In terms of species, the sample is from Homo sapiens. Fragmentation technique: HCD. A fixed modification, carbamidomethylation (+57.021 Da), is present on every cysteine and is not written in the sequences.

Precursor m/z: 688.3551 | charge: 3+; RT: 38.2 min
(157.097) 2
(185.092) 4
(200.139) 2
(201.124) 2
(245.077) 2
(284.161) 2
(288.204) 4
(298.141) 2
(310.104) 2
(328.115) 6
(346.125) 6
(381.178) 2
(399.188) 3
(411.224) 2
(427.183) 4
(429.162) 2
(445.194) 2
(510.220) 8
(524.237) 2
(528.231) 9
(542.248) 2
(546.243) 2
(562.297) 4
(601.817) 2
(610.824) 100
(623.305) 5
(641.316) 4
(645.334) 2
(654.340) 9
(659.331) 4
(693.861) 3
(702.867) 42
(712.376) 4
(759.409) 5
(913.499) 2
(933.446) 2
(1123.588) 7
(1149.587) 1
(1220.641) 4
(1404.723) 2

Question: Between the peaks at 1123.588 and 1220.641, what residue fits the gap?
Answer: It works out to 97.053, which fits proline (P) (residue mass 97.053).

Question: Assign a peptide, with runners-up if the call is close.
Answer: EDTVTIPSPPTNVHASEIR
Reliability: firm, 99%

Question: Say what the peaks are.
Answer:
PS-CO internal	157.097
PS internal	185.092
TV internal	201.124
b2	245.077
y2	288.204
b3-H2O	328.115
b3	346.125
b4-H2O	427.183
b4	445.194
b5-H2O	528.231
b5	546.243
y10++	562.297
y11-H2O++	601.817
y11++	610.824
b6-H2O	641.316
y12-H2O++	645.334
y12++	654.340
b6	659.331
y13-H2O++	693.861
y13++	702.867
y6	712.376
y14++	759.409
y10	1123.588
y11	1220.641
y13	1404.723

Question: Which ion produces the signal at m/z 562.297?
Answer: For m/z 562.297, the assignment is y10++: the last 10 residues (PTNVHASEIR), charge 2+.

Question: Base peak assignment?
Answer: m/z 610.824 is assigned as y11++, that is, the last 11 residues (PPTNVHASEIR), charge 2+.

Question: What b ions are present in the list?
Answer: b2, b3, b4, b5 and b6.

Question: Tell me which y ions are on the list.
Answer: y2, y6, y10, y11, y12, y13 and y14.